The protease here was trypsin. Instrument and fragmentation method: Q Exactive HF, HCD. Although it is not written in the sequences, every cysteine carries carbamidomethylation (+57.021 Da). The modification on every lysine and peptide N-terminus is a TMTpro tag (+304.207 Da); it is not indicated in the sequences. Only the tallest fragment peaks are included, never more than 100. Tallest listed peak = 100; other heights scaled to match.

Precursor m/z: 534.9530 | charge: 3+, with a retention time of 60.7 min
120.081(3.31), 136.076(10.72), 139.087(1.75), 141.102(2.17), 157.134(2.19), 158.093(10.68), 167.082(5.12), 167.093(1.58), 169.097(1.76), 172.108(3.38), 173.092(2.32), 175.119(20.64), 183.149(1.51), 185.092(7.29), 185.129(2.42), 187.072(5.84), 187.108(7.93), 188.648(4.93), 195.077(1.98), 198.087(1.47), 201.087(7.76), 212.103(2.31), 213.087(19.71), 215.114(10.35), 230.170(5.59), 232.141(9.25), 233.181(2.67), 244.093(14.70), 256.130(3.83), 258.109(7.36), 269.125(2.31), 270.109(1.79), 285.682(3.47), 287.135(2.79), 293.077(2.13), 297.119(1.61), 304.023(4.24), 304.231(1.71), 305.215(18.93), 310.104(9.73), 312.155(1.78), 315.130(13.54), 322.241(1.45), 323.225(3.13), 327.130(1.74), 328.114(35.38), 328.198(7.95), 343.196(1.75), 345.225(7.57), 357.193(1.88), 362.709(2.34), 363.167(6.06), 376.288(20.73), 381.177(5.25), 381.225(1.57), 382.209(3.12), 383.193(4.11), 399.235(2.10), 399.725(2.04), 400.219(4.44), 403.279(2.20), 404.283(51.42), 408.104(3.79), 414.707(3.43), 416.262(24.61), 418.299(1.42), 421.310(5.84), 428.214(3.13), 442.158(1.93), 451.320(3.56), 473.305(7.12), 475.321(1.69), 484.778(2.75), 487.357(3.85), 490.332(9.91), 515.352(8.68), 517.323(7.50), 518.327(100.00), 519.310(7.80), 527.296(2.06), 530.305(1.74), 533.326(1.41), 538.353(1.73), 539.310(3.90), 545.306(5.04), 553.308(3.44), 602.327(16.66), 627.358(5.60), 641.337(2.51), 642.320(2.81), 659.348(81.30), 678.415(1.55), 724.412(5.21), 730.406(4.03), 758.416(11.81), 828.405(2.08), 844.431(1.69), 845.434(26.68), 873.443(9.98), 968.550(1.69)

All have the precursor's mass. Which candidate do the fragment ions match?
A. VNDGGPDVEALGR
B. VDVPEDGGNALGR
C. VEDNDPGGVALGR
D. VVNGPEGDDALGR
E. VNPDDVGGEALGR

The answer is E.

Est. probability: 0.99
Fragment matches:
| m/z | ion |
|---|---|
| 175.119 | y1 +R |
| 232.141 | y2 +G |
| 345.225 | y3 +L |
| 416.262 | y4 +A |
| 545.306 | y5 +E |
| 602.327 | y6 +G |
| 659.348 | y7 +G |
| 758.416 | y8 +V |
| 873.443 | y9 +D |
| 404.283 | b1 +V |
| 518.327 | b2 +N |
| 730.406 | b4 +PD |
| 845.434 | b5 +D |
| 158.093 | y1-NH3 |
| 215.114 | y2-NH3 |
| 328.198 | y3-NH3 |
| 399.235 | y4-NH3 |
| 527.296 | y5-H2O |
| 641.337 | y7-H2O |
| 642.320 | y7-NH3 |
| 828.405 | b5-NH3 |
| 376.288 | a1 |
| 490.332 | a2 |
| 157.134 | int(AL-CO) |
| 173.092 | int(EA-CO) |
| 185.092 | int(PD-CO) |
| 185.129 | int(AL) |
| 187.072 | int(GE) |
| 201.087 | int(EA) |
| 212.103 | int(NP) |
| 213.087 | int(PD) |
| 244.093 | int(GGE) |
| 258.109 | int(GEA) |
| 315.130 | int(GGEA) |
| 327.130 | int(NPD) |
| 328.114 | int(PDD) |
| 442.158 | int(NPDD) |
| 305.215 | whole tag |